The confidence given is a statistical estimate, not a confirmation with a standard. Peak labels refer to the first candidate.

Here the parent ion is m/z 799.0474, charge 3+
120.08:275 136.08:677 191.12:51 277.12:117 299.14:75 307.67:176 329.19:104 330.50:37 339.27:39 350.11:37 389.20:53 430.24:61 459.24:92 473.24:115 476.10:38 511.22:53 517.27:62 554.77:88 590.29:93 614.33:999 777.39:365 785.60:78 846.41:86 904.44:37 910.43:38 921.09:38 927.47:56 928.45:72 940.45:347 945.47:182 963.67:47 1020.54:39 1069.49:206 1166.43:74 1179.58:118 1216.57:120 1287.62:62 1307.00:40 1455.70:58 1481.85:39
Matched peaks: 329.19 [y3], 430.24 [y4], 517.27 [y5], 614.33 [y6], 307.67 [y6++], 777.39 [y7], 389.20 [y7++], 940.45 [y8], 1069.49 [y9], 1216.57 [y10], 1287.62 [y11], 846.41 [b7], 945.47 [b8], 473.24 [b8++], 554.77 [b9++], 1179.58 [b10], 590.29 [b10++], 1455.70 [b12], 927.47 [b8-H2O], 928.45 [b8-NH3], 277.12 [int(FE)], 511.22 [int(YAFE)], 120.08 [imm(F)], 136.08 [imm(Y)]
ID: (+42.01)-QKDFLDGVYAFEYYPSTPGR (99%)
Modifications: acetylation on the N-terminus; Elemental formula: C112H155N25O34; Precursor error: +1.5 ppm; Cleavages seen: 11 of 19; Organism: Homo sapiens; Measured neutral mass: 2394.120 Da

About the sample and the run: The material is from Homo sapiens. The protease here was trypsin. Fragmented using HCD.